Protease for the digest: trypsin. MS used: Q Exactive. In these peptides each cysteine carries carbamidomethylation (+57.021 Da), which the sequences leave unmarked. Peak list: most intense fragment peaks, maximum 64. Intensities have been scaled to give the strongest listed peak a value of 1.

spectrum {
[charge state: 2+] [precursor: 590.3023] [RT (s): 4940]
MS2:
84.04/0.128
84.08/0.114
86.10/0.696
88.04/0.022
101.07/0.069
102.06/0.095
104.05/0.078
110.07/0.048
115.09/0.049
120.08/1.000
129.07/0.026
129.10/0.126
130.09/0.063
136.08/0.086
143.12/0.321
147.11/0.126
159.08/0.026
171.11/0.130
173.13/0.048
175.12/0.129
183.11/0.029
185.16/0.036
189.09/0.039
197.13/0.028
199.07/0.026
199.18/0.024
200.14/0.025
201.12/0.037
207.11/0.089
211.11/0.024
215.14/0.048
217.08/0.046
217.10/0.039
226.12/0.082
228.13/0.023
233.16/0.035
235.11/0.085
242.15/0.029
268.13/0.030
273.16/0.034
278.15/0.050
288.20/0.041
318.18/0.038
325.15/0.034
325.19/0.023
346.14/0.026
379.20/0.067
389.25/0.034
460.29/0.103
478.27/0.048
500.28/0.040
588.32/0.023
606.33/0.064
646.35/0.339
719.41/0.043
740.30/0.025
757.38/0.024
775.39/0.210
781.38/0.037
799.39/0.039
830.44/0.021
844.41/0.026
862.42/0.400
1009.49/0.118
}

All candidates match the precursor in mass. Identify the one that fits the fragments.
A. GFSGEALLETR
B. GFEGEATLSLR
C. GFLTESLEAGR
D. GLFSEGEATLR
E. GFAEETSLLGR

Option D, GLFSEGEATLR.

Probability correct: 99%
Peak identities: 175.12 y(1)+ | 288.20 y(2)+ | 389.25 y(3)+ | 460.29 y(4)+ | 646.35 y(6)+ | 775.39 y(7)+ | 862.42 y(8)+ | 1009.49 y(9)+ | 171.11 b(2)+ | 318.18 b(3)+ | 757.38 y(7)-H2O+ | 844.41 y(8)-H2O+ | 143.12 a(2)+ | 189.09 int. SE-CO | 197.13 int. TL-H2O | 199.07 int. SE-H2O | 207.11 int. FS-CO | 215.14 int. TL | 217.08 int. SE | 217.10 int. FS-H2O | 235.11 int. FS | 84.04 imm(E-H2O) | 86.10 imm(L/I) | 102.06 imm(E) | 120.08 imm(F)